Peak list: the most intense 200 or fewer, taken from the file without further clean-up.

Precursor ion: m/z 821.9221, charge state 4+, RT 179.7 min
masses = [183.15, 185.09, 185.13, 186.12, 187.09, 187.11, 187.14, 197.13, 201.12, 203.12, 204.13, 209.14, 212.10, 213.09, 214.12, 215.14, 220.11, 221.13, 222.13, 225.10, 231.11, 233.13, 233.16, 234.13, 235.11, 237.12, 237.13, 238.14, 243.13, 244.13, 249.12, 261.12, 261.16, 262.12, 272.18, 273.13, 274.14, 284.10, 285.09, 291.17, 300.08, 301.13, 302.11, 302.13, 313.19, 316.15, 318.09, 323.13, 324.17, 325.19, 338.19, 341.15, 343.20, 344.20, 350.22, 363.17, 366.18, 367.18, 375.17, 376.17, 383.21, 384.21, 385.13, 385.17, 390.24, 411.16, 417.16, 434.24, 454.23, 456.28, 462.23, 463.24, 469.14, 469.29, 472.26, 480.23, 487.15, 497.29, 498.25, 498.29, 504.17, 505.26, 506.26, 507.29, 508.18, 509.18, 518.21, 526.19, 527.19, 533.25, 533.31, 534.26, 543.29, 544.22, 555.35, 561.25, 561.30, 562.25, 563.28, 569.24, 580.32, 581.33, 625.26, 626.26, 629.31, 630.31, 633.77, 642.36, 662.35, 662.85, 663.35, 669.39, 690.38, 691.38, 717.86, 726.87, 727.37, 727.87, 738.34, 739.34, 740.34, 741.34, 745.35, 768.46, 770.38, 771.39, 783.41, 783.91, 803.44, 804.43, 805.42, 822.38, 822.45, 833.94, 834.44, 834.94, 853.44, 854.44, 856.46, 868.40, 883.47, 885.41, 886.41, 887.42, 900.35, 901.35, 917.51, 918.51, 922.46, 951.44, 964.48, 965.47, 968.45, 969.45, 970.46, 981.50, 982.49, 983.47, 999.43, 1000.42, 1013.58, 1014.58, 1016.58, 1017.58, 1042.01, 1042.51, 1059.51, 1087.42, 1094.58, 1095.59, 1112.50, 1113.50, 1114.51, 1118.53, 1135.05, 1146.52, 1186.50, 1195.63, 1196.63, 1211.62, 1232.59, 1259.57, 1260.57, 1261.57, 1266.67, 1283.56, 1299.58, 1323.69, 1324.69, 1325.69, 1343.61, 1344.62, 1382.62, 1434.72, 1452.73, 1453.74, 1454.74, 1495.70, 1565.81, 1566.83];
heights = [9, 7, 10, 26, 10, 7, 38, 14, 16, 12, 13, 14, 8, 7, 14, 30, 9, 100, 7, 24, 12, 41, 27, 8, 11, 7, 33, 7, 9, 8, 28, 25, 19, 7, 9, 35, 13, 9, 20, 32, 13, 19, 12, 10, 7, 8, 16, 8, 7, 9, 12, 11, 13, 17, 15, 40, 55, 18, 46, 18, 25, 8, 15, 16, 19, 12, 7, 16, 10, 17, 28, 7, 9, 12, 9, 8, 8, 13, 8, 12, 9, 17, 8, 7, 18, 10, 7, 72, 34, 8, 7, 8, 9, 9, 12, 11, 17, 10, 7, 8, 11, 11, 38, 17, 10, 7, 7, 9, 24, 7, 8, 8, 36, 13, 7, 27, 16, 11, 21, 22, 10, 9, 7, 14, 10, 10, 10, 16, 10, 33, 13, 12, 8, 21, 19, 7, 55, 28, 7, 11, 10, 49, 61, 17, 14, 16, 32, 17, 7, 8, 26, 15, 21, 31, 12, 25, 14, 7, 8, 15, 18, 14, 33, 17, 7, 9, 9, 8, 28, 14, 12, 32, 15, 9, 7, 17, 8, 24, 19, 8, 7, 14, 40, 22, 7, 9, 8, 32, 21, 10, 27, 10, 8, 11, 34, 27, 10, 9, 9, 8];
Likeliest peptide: TFNVVKDLVWDSDVTIEGATLQYGKDVSGK, probability 0.99
Elemental formula: C147H230N36O49
Calculated mass: 3283.6612 Da
Matched intensity: 40%
Bond coverage: 23 of 29
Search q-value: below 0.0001
Organism: Chlorobaculum tepidum
Observed mass: 3283.659 Da
Residues the ladder does not order: T1-F2, K6-D7, D11-D13, G24-K25, G29-K30
Assignments: 186.12: y2-18, 187.11: y2-17, 204.13: y2, 221.13: a2, 222.13: a2 M+1, 231.11: b2-18, 244.13: y5-18^2+, 249.12: b2, 291.17: y3, 300.08: int DSD-18, 302.13: int SDV, 313.19: int NVV, 316.15: int DVT, 318.09: int DSD, 343.20: int VKD, 363.17: b3, 390.24: y4, 417.16: int DSDV, 434.24: a4, 456.28: int VKDL, 462.23: b4, 463.24: b4 M+1, 504.17: int WDSD, 505.26: y5, 506.26: int TLQY, 533.31: a5, 543.29: b5-18, 561.30: b5, 662.35: y13^2+, 662.85: y13^2+ M+1, 663.35: y13^2+ M+2, 690.38: y7, 691.38: y7 M+1, 717.86: y14-18^2+, 726.87: y14^2+, 727.37: y14^2+ M+1, 727.87: y14^2+ M+2, 783.41: y15^2+, 783.91: y15^2+ M+1, 804.43: b7, 805.42: b7 M+1, 833.94: y16^2+, 834.44: y16^2+ M+1, 834.94: y16^2+ M+2, 853.44: y8, 854.44: y8 M+1, 883.47: y17^2+, 917.51: b8, 918.51: b8 M+1, 964.48: y9-17, 965.47: y9-17 M+1, 981.50: y9, 1016.58: b9, 1017.58: b9 M+1, 1042.01: y20^2+, 1042.51: y20^2+ M+1, 1094.58: y10, 1095.59: y10 M+1, 1135.05: y21^2+, 1195.63: y11, 1196.63: y11 M+1, 1266.67: y12, 1323.69: y13, 1324.69: y13 M+1, 1325.69: y13 M+2, 1434.72: y14-18, 1452.73: y14, 1453.74: y14 M+1, 1454.74: y14 M+2, 1565.81: y15, 1566.83: y15 M+1

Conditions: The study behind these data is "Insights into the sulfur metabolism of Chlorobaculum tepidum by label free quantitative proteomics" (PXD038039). Organism of origin: Chlorobaculum tepidum TLS. Recorded for this sample: material: whole cell lysate; time: 40 hours post incubation. Peptides were generated by digestion with trypsin. These are HCD spectra.